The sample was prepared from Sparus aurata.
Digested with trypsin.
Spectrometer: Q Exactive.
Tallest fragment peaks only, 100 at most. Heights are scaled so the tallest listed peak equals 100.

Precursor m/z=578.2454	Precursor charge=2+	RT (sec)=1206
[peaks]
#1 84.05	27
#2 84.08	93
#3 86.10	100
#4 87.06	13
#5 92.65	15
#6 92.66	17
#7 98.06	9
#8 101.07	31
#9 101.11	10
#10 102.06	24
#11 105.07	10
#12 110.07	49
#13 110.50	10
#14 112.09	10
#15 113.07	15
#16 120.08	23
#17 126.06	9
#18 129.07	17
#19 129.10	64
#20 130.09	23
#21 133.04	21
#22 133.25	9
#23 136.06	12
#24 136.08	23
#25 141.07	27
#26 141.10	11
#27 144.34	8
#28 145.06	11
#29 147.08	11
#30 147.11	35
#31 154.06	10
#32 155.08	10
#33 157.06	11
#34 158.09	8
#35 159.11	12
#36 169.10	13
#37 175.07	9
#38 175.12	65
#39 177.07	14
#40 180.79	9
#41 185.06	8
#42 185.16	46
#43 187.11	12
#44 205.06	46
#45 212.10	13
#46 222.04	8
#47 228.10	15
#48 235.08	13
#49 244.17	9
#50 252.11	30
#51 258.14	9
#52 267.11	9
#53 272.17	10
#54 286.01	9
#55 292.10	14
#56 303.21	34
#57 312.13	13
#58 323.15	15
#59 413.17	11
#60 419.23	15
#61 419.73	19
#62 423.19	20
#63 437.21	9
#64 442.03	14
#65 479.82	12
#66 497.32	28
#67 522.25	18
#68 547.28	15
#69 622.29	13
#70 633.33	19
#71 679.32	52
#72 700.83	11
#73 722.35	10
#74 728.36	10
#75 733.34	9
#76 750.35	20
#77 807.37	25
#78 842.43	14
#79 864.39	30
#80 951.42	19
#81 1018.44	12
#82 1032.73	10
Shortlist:
#1 M[Oxidation]GSGGAGGQFDR: 99%
Explained intensity: 27%; Cleavages seen: 8 of 11; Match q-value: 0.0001; Protein: Heterogeneous nuclear ribonucleoprotein M (HNRNPM, A0A671YYM3); Position in protein: 584-595; Taxon: Sparus aurata; Observed mass: 1154.476 Da; Stretches of unproven order: M1-G2, G8-Q9, F10-D11
Peak annotations: Q-NH3 immonium 84.05 | Q immonium 101.07 | R-NH3 immonium 112.09 | F immonium 120.08 | b2-CH4SO 141.07 | y1-NH3 158.09 | y1 175.12 | a2 177.07 | b2 205.06 | b3-CH4SO 228.10 | b3 292.10 | y3 437.21 | y5 622.29 | y6 679.32 | y7 750.35 | y8 807.37 | y9 864.39 | y10 951.42